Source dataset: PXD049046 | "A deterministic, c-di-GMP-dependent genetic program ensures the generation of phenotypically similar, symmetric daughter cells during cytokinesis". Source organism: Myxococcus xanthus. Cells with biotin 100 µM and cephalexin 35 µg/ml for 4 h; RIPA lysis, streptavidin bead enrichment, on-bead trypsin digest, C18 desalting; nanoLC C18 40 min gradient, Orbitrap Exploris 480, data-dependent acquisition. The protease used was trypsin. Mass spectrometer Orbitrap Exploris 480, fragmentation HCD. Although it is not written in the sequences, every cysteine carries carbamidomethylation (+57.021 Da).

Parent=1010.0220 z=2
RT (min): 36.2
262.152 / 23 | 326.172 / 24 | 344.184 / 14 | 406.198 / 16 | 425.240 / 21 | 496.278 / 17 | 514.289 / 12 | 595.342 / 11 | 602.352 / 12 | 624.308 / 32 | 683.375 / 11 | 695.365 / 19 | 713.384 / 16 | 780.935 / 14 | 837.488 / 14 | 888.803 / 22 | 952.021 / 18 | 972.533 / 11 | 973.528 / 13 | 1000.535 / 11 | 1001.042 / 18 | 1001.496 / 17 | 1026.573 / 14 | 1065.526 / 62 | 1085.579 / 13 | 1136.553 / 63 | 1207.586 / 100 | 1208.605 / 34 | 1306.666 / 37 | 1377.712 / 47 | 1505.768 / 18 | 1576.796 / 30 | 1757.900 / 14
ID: ELTVAQAVAAGADVVAFSGDK
Match probability: 99%
Not ruled out: n/a
PTMs: none; Calculated monoisotopic mass: 2018.0320 Da; Mass error: -1.3 ppm; Matched intensity: 70%; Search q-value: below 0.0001; Precursor neutral mass: 2018.029 Da
Peaks accounted for: y13 = 1207.586, y12 = 1136.553, y11 = 1065.526, y15 = 1377.712, y14 = 1306.666, y6 = 624.308, y17 = 1576.796, b3-H2O = 326.172, b4-H2O = 425.240, b7-H2O = 695.365, y16 = 1505.768, p-NH3++ = 1001.496, b5-H2O = 496.278, b7 = 713.384, y4 = 406.198, b3 = 344.184, b19 = 1757.900, b5 = 514.289